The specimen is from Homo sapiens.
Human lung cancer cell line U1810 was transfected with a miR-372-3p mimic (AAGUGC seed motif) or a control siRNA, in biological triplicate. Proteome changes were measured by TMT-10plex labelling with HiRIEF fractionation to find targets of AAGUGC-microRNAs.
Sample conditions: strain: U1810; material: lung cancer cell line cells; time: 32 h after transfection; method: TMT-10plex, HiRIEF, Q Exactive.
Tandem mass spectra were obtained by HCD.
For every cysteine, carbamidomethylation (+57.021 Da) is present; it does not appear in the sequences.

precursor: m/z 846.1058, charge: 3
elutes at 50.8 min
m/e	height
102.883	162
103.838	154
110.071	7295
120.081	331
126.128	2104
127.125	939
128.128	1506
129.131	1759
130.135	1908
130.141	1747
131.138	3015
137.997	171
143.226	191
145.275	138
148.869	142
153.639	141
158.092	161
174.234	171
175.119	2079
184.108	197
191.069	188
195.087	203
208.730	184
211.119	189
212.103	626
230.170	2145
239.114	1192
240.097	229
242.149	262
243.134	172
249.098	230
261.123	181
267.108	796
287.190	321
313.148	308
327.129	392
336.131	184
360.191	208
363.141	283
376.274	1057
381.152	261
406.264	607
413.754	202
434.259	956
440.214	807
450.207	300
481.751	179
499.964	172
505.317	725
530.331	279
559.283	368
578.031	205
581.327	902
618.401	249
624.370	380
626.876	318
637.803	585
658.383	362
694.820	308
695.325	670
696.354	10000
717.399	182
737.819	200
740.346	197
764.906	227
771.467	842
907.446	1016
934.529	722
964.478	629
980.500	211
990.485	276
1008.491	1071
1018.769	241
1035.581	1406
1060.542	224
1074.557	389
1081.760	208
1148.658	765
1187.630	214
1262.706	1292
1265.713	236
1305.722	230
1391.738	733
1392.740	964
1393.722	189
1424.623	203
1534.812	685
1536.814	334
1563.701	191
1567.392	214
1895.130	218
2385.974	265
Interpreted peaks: y1 +R at 175.119, y4 +LLE at 530.331, y5 +Q at 658.383, y6 +L at 771.467, y7 +Y at 934.529, y8 +T at 1035.581, y9 +L at 1148.658, y10 +N at 1262.706, y11 +E at 1391.738, y12++ +H at 764.906, b8 at 907.446, b9 +T at 1008.491, b11++ +HE at 637.803, b12++ +N at 694.820, b18++ at 1060.542, y1-NH3 at 158.092, b9-H2O at 990.485, internal PNT at 313.148, internal DPN at 327.129, internal HEN-H2O at 363.141, internal HEN at 381.152, internal PNTH at 450.207, immonium H at 110.071, immonium F at 120.081, y11 iso1 at 1392.740
Proposed peptides:
* TKGFFDPNTHENLTYLQLLER: 99%
Formula: C115H174N30O35 | Monoisotopic mass: 2535.2758 Da | Error: +7.8 ppm | Share of listed intensity explained: 33% | Bonds covered: 12 of 20 | Measured neutral mass: 2535.296 Da